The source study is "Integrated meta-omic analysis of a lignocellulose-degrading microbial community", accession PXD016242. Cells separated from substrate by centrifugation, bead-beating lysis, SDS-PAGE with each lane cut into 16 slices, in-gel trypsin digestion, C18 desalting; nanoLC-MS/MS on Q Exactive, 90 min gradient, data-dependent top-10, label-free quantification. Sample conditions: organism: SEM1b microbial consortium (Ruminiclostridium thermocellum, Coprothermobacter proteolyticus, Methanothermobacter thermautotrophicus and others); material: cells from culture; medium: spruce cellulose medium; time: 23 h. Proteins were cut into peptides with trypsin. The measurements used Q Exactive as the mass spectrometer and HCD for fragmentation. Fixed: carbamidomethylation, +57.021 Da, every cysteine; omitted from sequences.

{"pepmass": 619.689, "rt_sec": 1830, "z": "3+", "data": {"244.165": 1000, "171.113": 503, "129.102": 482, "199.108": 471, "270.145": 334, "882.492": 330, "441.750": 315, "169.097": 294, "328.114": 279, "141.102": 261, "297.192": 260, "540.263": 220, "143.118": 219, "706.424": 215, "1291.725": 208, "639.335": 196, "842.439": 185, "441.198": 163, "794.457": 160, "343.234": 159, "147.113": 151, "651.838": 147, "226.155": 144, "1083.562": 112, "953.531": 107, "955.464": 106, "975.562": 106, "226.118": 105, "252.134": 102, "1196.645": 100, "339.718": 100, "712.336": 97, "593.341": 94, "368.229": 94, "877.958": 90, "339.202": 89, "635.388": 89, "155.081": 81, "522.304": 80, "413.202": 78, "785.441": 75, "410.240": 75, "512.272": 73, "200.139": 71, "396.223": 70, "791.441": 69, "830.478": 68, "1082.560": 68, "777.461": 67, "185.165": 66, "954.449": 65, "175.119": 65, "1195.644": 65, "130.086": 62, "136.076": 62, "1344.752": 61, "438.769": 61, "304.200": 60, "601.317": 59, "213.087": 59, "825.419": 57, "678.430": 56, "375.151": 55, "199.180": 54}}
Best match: TPAPAKPGAIAPDDIVVPK [0.99]
Elemental formula: C85H141N21O25; Calculated monoisotopic mass: 1856.0407 Da; Matched intensity: 74%; Backbone bonds with an ion: 11 of 18; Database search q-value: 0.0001; Protein match: Large ribosomal subunit protein uL10 (rpl10, O27717); Position in protein: 105-123; Protein's organism: Methanothermobacter thermautotrophicus; Neutral mass: 1856.045 Da; Stretches of unproven order: T1-P2, P4-K6, P7-A9, I15-V16
Labelled peaks: 129.102 -> y1-H2O+; 130.086 -> y1-NH3+; 141.102 -> int PA-CO; 147.113 -> y1+; 155.081 -> int PG; 169.097 -> int PA; 171.113 -> a2+; 199.108 -> b2+; 200.139 -> int AK; 213.087 -> int PD; 226.118 -> int PGA; 226.155 -> y2-H2O+; 244.165 -> y2+; 252.134 -> b3-H2O+; 270.145 -> b3+; 297.192 -> int PAK; 328.114 -> int PDD; 339.202 -> int PGAI; 343.234 -> y3+; 368.229 -> int APAK; 396.223 -> b9++; 410.240 -> int PGAIA; 441.198 -> int PDDI; 441.750 -> y8++; 522.304 -> int PAKPGA; 540.263 -> int PDDIV; 639.335 -> int PDDIVV; 651.838 -> b14++; 785.441 -> y7+; 791.441 -> b9+; 794.457 -> y16++; 882.492 -> y8+; 953.531 -> y9+; 975.562 -> b11+; 1291.725 -> y13+